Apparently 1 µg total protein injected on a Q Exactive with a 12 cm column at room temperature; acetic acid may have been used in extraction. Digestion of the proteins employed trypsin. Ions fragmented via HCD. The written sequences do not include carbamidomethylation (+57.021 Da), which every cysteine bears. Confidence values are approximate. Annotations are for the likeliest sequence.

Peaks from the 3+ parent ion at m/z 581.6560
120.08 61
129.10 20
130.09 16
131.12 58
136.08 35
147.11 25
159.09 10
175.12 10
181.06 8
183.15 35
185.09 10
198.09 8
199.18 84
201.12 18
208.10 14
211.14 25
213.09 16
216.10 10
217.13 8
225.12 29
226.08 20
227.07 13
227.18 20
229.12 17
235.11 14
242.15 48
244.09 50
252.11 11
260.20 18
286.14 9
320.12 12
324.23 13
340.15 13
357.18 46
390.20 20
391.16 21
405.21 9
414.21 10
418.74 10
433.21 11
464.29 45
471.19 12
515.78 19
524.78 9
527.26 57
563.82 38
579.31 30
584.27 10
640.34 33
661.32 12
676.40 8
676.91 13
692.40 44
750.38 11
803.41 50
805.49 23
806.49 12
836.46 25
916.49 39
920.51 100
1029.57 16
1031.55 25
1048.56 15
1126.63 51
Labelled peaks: F immonium (120.08), y1-H2O (129.10), y1-NH3 (130.09), Y immonium (136.08), y1 (147.11), a2 (199.18), b2 (227.18), PLL internal (324.23), y3 (390.20), QDF internal (391.16), YLH internal (414.21), y4 (527.26), y9^2 (563.82), y5 (640.34), y12-NH3^2 (750.38), y6 (803.41), y7 (916.49), y8 (1029.57), y9 (1126.63)
Rank 1: LLQDFPLLYLHNEK 0.99
Share of listed intensity explained: 39%; Bonds covered: 9 of 13; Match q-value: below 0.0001
Probable second peptide in the scan: LQDILDGFIK, 2+, precursor 581.33. Ions: b2 (242.15), y2 (260.20), b3 (357.18), y4 (464.29), y5 (579.31), y6 (692.40), y8 (920.51)